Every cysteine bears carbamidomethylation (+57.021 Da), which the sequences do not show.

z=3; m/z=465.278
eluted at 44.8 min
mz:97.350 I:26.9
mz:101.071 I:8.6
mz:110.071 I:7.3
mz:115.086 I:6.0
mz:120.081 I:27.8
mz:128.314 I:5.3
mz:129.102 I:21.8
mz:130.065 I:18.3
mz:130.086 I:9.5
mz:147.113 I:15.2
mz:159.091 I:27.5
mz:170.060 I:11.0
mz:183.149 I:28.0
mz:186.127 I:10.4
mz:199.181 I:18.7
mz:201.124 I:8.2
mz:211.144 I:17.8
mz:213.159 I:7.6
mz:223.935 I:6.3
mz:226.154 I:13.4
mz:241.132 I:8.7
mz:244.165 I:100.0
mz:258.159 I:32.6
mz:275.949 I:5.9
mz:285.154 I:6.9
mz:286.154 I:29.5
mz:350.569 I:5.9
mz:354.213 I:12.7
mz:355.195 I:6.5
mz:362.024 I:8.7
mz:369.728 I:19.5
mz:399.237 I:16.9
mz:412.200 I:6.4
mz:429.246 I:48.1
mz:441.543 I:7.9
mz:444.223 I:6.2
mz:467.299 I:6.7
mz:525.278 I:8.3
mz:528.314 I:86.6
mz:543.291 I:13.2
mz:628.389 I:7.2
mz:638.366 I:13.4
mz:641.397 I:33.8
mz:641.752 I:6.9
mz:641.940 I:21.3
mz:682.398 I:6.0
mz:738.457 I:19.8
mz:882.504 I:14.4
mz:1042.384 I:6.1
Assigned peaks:
101.071: Q immonium
129.102: y1-18
130.086: y1-17
147.113: y1
159.091: W immonium
183.149: int(PL-28)
211.144: int(PL)
213.159: int(VL)
226.154: y2-18
244.165: y2
258.159: a2
285.154: int(VGQ)
286.154: b2
354.213: y3-18
355.195: y3-17
369.728: y7^2
399.237: b3
429.246: y4
528.314: y5
638.366: b6-18
641.397: y6
882.504: y9
Proposed sequence: WVLIGSPLVGQPK
P(correct): 0.99
Close rivals: none in contention
Mods: none; Bonds covered: 9 of 12; Protein match: Integrin alpha-1 (ITGA1, A0A8C0R9C3); Taxon: Canis lupus; Measured neutral mass: 1392.812 Da; Residues whose order the peaks leave open: W1-V2, G5-S6, G10-Q11

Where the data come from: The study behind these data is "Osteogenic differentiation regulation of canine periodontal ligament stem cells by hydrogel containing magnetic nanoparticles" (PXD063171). The sample derives from Canis lupus lupus. Recorded for this sample: material: periodontal ligament stem cells. Protein digestion was performed with trypsin. Source instrument: Q Exactive.